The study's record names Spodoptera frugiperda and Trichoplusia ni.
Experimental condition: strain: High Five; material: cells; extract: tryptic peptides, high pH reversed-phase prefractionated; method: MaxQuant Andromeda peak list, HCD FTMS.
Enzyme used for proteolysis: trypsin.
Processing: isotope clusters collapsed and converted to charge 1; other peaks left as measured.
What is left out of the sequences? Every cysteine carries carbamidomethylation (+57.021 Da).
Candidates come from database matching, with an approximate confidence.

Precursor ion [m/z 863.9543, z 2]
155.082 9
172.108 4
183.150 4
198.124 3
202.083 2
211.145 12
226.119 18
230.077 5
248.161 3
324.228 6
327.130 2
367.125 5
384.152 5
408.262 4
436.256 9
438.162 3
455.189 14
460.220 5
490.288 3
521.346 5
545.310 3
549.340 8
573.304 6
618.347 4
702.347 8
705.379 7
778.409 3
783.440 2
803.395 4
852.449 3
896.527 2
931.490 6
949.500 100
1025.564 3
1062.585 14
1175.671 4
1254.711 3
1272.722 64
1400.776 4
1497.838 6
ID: NDPGAPLIPFSGALETK
Posterior probability: 0.99
Also possible: n/a
Elemental formula: C78H123N19O25; Intensity explained: 90%; Order not fixed by the main ion series: N1-D2, G12-A13, L14-E15, T16-K17
Fragment assignments:
155.082	int PG
183.150	int PL-28
202.083	a2
211.145	int PL
226.119	int PGA
230.077	b2
248.161	y2
324.228	int PLI
327.130	b3
367.125	b4-17
384.152	b4
436.256	int PGAPL
438.162	b5-17
455.189	b5
460.220	int PFSGA
490.288	y4
549.340	int PGAPLI
573.304	int PFSGAL
618.347	y6
705.379	y7
778.409	b8
852.449	y8
931.490	y9-18
949.500	y9
1062.585	y10
1175.671	y11
1254.711	y12-18
1272.722	y12
1400.776	y14
1497.838	y15